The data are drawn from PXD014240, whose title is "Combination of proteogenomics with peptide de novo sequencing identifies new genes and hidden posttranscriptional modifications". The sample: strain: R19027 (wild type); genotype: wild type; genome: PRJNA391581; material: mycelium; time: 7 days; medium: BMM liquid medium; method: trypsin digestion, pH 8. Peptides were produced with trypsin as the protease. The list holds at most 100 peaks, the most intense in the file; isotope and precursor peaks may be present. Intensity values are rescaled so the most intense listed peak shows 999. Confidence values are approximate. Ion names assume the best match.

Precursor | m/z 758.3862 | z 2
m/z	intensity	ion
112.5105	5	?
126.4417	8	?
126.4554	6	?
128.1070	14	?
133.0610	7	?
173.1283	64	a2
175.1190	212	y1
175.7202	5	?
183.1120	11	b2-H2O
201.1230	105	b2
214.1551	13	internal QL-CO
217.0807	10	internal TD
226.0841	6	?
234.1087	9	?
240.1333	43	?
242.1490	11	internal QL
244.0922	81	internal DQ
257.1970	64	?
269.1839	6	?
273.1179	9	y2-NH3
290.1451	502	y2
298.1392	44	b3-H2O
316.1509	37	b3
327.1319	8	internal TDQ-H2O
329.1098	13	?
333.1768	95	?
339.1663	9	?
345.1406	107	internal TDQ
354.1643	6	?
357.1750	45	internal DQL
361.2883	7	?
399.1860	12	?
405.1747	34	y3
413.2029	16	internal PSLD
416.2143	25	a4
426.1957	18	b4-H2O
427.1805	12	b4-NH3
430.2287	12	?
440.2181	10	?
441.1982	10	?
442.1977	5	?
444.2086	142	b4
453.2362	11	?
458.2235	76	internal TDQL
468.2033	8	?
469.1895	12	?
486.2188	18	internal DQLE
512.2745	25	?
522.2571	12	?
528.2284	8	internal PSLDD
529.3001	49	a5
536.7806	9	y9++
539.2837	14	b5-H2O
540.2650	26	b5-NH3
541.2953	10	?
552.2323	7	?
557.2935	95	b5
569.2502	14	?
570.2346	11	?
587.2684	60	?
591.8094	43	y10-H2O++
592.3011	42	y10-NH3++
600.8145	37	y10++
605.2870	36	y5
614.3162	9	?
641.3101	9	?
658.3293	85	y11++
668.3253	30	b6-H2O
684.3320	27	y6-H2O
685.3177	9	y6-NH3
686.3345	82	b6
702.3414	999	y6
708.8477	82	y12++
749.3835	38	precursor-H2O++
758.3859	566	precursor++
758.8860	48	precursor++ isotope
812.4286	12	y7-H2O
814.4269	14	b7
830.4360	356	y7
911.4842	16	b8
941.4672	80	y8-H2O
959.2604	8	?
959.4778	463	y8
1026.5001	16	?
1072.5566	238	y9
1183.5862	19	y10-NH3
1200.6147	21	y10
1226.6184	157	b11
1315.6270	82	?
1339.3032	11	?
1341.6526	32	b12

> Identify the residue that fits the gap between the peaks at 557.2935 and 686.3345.
The spacing comes out at 129.0410. That corresponds to glutamate (E), residue mass 129.0426.

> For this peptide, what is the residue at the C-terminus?
That is arginine (R).

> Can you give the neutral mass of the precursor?
(m/z − 1.00728) × 2 = 1514.758 Da.

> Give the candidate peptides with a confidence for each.
VTDQLEKPSLDDR
Confidence: almost certain, 99%

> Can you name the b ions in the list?
b2, b3, b4, b5, b6, b7, b8, b11 and b12.

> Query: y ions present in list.
y1, y2, y3, y5, y6, y7, y8, y9, y10, y11 and y12.

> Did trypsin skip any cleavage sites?
No site was missed.

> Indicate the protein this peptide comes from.
Uncharacterized protein (SMACR_12071, A0A8S8ZY69), residues 214 to 226.